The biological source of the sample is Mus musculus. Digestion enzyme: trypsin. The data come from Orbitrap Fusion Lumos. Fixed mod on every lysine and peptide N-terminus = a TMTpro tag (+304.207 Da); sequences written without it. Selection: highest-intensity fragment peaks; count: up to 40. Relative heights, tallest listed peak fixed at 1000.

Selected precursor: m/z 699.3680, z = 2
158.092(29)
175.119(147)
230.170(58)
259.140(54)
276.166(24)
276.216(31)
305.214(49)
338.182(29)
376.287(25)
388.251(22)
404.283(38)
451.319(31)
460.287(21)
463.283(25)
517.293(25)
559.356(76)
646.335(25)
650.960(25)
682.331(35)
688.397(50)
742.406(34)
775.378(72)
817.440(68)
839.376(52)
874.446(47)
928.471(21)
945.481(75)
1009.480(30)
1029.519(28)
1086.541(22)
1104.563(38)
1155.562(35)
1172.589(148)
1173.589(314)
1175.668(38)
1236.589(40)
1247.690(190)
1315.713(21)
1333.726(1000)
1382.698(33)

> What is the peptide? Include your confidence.
M[Oxidation]EEEVAITR
Assignment confidence: confident

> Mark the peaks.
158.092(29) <y1-NH3>
175.119(147) <y1>
230.170(58) <unassigned>
259.140(54) <y2-NH3>
276.166(24) <y2>
276.216(31) <unassigned>
305.214(49) <cleaved tag>
338.182(29) <unassigned>
376.287(25) <unassigned>
388.251(22) <unassigned>
404.283(38) <unassigned>
451.319(31) <unassigned>
460.287(21) <y4>
463.283(25) <unassigned>
517.293(25) <b2-CH4SO>
559.356(76) <y5>
646.335(25) <b3-CH4SO>
650.960(25) <unassigned>
682.331(35) <unassigned>
688.397(50) <y6>
742.406(34) <unassigned>
775.378(72) <b4-CH4SO>
817.440(68) <y7>
839.376(52) <b4>
874.446(47) <b5-CH4SO>
928.471(21) <y8-H2O>
945.481(75) <b6-CH4SO>
1009.480(30) <b6>
1029.519(28) <unassigned>
1086.541(22) <unassigned>
1104.563(38) <b7-H2O>
1155.562(35) <unassigned>
1172.589(148) <unassigned>
1173.589(314) <unassigned>
1175.668(38) <unassigned>
1236.589(40) <unassigned>
1247.690(190) <unassigned>
1315.713(21) <unassigned>
1333.726(1000) <unassigned>
1382.698(33) <unassigned>

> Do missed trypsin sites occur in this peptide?
Missed sites: 0.

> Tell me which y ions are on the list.
y1, y2, y4, y5, y6 and y7.

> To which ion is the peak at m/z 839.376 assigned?
The peak at m/z 839.376 is b4: the first 4 residues (MEEE), charge 1+.